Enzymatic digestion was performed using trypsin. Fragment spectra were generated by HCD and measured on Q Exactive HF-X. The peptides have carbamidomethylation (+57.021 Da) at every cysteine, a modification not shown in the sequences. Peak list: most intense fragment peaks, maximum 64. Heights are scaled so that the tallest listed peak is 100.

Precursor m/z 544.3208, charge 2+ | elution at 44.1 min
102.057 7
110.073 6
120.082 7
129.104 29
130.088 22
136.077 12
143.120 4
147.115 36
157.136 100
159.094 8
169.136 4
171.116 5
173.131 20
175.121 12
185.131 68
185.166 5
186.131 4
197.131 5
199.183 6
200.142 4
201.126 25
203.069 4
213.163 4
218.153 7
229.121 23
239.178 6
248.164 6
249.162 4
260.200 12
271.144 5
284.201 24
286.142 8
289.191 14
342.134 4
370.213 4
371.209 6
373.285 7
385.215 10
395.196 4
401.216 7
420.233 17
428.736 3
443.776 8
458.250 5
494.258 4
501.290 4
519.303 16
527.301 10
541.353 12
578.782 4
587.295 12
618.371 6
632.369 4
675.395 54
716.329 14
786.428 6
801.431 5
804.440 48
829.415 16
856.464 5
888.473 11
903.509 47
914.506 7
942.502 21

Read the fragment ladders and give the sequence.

Converting the precursor at m/z 544.3208 (2+) to neutral mass gives 1086.627 Da.

y ladder, read from the C-terminal end, beginning with water plus a proton (19.018):
y1 147.115: +128.097 = K
y2 218.153: +71.038 = A
y3 289.191: +71.038 = A
y4 420.233: +131.042 = M
y5 519.303: +99.070 = V
y6 618.371: +99.068 = V
y7 675.395: +57.024 = G
y8 804.440: +129.045 = E
y9 903.509: +99.069 = V
From the last y ion to the whole peptide (MH+): 184.13 = a gap, perhaps A + L/I

b ladder, starting at 1.007 for a proton, read from the N-terminus:
b2 185.131: +184.124 = a gap, perhaps A + L/I
b3 284.201: +99.070 = V

What the steps support is [184.124]VEGVVMAAK; they leave the rest open.

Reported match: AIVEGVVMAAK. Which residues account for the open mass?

- AI: calculated 184.121, observed 184.124
The whole peptide comes to 1086.611 Da, against 1086.627 measured.

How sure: 99%
Assignments: {"157.136": "a2", "185.131": "b2", "675.395": "y7", "804.440": "y8", "903.509": "y9", "147.115": "y1", "129.104": "y1-H2O", "201.126": "y2-NH3", "284.201": "b3", "229.121": "int. VE", "130.088": "y1-NH3", "420.233": "y4", "519.303": "y5", "289.191": "y3", "385.215": "int. VEGV", "286.142": "int. VEG", "218.153": "y2", "102.057": "imm(E)", "786.428": "y8-H2O", "618.371": "y6", "185.166": "int. IV-CO", "213.163": "int. IV", "200.142": "y2-H2O"}
Likely also present: SDEIRDLLK (2+, m/z 544.80): b2 203.069, y2 260.200, y3 373.285, b6 716.329, b7 829.415, b8 942.502